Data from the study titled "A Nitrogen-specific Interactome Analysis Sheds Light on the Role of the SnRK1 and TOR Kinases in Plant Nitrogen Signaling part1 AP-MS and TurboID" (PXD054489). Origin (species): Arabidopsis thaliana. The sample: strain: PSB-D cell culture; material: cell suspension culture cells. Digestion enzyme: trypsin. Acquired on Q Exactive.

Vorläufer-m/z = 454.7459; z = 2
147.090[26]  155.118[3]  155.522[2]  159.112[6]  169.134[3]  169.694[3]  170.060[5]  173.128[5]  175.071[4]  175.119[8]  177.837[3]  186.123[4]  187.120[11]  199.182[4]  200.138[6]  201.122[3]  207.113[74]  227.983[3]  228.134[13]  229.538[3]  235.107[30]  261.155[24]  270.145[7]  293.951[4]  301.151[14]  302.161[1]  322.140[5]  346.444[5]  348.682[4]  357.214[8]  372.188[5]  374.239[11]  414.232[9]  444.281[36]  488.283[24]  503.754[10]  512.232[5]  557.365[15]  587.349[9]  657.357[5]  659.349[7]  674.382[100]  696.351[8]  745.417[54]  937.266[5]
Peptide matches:
1. YASVNLNK (firm)
Precursor mass error: +1.0 ppm
Intensity explained: 66%
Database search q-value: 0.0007
Observed mass: 907.477 Da
Order not fixed by the main ion series: N7-K8
Annotation: 674.382 y6, 207.113 a2, 745.417 y7, 235.107 b2, 488.283 y4, 261.155 y2, 301.151 int SVN, 228.134 int NL, 374.239 y3, 414.232 int SVNL, 587.349 y5, 357.214 y3-NH3, 200.138 int NL-CO, 322.140 b3, 657.357 y6-NH3, 372.188 int ASVN